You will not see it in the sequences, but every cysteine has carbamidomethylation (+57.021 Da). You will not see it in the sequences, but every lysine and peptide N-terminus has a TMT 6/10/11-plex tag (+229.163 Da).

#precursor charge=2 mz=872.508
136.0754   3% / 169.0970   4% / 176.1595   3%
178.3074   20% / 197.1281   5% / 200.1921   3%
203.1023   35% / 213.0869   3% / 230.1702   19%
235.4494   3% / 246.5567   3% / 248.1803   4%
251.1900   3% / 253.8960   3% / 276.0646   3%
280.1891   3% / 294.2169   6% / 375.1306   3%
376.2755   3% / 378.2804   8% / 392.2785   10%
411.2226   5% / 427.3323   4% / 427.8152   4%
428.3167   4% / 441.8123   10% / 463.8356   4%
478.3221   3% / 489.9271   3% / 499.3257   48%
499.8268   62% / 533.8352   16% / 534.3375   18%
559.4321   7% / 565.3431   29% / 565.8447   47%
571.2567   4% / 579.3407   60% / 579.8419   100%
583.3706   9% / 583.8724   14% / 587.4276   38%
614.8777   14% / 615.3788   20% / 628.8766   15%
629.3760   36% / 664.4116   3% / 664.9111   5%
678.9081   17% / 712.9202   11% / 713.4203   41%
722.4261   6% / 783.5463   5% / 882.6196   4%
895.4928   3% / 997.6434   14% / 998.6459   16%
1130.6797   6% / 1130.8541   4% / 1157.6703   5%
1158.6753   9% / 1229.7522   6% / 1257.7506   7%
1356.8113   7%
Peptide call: KPVVDCVVSVPS (0.99)
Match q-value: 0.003 | Protein match: Heat shock 70 kDa protein 4 (Hspa4, Q61316) | Position in protein: 135-146 | Organism: Mus musculus | Measured neutral mass: 1743.001 Da
Annotation:
  203.1023 y2
  230.1702 whole tag
  375.1306 int. VDC
  411.2226 int. PVVD
  559.4321 a1
  571.2567 int. PVVDC
  579.3407 b6 2+
  587.4276 b1
  628.8766 b7 2+
  712.9202 b9-H2O 2+
  783.5463 b3
  882.6196 b4
  997.6434 b5
  998.6459 b5 13C
  1157.6703 b6

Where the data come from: The sample derives from Mus musculus. Conditions of this sample: material: jejunal tissue. Proteins were cut into peptides with trypsin. Mass spectrometer Orbitrap Fusion Lumos, fragmentation HCD.